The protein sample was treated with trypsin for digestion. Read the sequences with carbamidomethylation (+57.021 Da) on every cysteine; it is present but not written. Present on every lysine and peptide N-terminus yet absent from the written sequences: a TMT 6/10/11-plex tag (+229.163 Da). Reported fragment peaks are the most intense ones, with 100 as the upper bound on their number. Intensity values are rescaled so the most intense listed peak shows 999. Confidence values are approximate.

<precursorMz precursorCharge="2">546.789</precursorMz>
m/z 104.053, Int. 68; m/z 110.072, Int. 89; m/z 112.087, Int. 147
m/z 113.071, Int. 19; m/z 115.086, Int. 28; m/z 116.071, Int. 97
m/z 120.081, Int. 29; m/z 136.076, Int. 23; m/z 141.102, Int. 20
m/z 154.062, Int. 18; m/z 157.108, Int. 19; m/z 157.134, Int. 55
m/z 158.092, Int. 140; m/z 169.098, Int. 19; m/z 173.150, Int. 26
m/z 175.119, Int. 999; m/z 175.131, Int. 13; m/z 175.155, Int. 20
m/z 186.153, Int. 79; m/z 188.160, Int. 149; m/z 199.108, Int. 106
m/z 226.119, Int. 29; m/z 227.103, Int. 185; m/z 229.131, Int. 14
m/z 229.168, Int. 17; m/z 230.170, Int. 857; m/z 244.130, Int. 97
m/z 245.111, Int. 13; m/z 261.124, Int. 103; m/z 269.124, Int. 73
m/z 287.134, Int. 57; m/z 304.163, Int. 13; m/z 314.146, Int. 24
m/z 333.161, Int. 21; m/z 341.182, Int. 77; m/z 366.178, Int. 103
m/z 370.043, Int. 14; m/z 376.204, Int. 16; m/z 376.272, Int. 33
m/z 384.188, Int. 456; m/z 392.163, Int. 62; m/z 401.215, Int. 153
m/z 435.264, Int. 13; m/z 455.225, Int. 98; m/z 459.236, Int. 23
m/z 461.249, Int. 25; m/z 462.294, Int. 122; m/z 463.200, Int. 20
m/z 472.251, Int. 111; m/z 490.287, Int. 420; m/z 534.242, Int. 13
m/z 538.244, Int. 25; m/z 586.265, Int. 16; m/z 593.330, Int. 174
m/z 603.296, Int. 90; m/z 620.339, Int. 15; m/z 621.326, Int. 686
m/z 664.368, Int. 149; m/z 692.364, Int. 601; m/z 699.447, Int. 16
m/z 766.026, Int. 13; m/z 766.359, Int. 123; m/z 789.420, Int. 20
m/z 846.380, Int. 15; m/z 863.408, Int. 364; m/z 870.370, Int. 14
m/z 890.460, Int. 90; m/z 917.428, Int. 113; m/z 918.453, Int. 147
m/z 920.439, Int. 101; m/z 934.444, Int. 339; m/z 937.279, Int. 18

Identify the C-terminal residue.
The residue is arginine (R).

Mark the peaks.
y1 175.119
y2 304.163
y3 401.215
y4 472.251
y5 603.296
y6 766.359
b2 490.287
b3 621.326
b4 692.364
b5 789.420
b6 918.453
y1-H2O 157.108
y1-NH3 158.092
y2-NH3 287.134
y3-NH3 384.188
y4-NH3 455.225
y5-NH3 586.265
a2 462.294
a3 593.330
a4 664.368
a6 890.460
int AP-CO 141.102
int AP 169.098
int PE-CO 199.108
int PE 227.103
int YMAP 463.200
Imm-M 104.053
Imm-R-NH3 112.087
Imm-Y 136.076
whole tag 230.170

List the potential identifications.
PYMAPER (prob. 99%)